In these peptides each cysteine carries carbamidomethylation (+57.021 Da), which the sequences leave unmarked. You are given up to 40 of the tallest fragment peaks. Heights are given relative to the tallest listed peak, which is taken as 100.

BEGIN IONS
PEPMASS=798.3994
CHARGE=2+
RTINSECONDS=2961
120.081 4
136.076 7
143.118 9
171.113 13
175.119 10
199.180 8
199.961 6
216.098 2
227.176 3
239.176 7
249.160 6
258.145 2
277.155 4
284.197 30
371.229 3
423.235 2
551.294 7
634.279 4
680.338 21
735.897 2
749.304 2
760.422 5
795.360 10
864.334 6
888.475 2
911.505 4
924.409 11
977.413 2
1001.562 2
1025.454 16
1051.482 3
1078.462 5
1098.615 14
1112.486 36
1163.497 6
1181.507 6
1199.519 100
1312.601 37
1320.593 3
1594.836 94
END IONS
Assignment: GIIISSTEDEQFTR
How sure: about even, 50%
Alternative assignments: GIILSSTEDEQFTR (about even, 50%)
Neutral mass: 1594.784 Da
Peaks accounted for for the leading candidate:
| m/z | ion |
|---|---|
| 175.119 | y1 |
| 423.235 | y3 |
| 551.294 | y4 |
| 680.338 | y5 |
| 795.360 | y6 |
| 924.409 | y7 |
| 1025.454 | y8 |
| 1112.486 | y9 |
| 1199.519 | y10 |
| 1312.601 | y11 |
| 171.113 | b2 |
| 284.197 | b3 |
| 1181.507 | y10-18 |
| 143.118 | a2 |
| 199.180 | int II-28 |
| 227.176 | int II |
| 120.081 | Imm-F |
Probably co-isolated: LYIETLDDGSGEER, charge 2, m/z 798.87; its peaks: b2 277.155, y6 634.279, y7 749.304, y8 864.334, y9 977.413, y10 1078.462, y12 1320.593

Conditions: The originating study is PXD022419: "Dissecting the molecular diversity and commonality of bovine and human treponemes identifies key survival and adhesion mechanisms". Cell pellets lysed in SDS/DTT with heating and sonication, FASP digestion with trypsin, desalted; nanoLC on a 50 cm C18 column with a 90 min gradient; Q Exactive data-dependent top-10 HCD. Recorded for this sample: organism: Treponema phagedenis; material: cell pellet. The proteins had been digested by trypsin. Data acquired on Q Exactive.